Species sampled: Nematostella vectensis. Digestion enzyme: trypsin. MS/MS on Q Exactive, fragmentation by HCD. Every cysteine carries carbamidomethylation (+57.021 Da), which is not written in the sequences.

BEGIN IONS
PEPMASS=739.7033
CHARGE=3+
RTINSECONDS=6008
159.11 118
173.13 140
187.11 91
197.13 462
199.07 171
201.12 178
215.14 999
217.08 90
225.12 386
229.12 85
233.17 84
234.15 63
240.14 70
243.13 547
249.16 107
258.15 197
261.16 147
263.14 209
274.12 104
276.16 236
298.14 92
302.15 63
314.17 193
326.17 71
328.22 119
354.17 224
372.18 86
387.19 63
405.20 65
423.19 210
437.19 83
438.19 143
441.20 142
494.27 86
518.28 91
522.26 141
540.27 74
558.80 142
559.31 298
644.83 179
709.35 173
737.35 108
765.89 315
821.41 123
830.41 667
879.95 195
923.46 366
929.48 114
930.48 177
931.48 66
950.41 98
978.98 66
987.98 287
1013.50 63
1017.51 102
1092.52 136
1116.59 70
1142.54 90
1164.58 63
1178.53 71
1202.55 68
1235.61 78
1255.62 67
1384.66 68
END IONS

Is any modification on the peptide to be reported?
No modifications to list.

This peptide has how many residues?
Its length is 19 residues.

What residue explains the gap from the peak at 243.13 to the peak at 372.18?
For a gap of 129.05, the match is glutamate (E), with residue mass 129.04.

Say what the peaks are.
215.14,a2
830.41,y14²⁺
243.13,b2
225.12,b2-H2O
923.46,y16²⁺
765.89,y13²⁺
987.98,y17²⁺
276.16,y2
354.17,b3-H2O
258.15,y2-H2O
879.95,y15²⁺
314.17,LAE internal
644.83,y11²⁺
201.12,VE-CO internal
709.35,y12²⁺
199.07,ES-H2O internal
441.20,b4-H2O
558.80,y9²⁺
821.41,y14-H2O²⁺
159.11,SV-CO internal
518.28,y4
187.11,SV internal
217.08,ES internal
372.18,b3
229.12,VE internal
540.27,b5-H2O
1116.59,y9
978.98,y17-H2O²⁺
405.20,y3
387.19,y3-H2O

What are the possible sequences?
ELESVELEGDERLAELEEK
Conf.: 99%

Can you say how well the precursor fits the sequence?
Error +8.3 ppm vs. calculated m/z 739.6971.